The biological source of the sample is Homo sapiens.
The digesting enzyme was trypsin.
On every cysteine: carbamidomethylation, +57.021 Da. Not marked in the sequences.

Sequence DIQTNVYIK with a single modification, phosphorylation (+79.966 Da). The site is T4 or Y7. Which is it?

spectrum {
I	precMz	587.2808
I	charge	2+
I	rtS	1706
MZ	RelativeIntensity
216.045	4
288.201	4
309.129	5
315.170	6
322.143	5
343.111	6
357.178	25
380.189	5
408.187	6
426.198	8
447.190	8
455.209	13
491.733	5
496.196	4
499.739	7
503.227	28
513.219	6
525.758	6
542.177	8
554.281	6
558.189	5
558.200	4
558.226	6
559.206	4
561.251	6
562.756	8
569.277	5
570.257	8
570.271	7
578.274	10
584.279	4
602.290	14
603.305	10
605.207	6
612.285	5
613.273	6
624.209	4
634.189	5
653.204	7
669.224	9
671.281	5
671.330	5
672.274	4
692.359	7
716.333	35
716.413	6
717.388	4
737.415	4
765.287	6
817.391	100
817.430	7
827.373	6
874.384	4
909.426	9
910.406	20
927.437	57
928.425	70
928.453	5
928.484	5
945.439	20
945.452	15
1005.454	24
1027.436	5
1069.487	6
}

The site of modification is Y7; the peptide is DIQTNVY[Phospho]IK. Agreement with y3 at 503.227, y4 at 602.290 and y5 at 716.333 is found for Y7 but not for T4.

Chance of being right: 99%
Marked peaks:
y6 817.39
y7-NH3 928.43
y7-H2O 927.44
y5 716.33
y3 503.23
b3 357.18
y7 945.44
y4 602.29
precursor-H2O++ 578.27
b6 671.33
b8 1027.44
TNVY[Phospho] internal 558.19
y4-H2O 584.28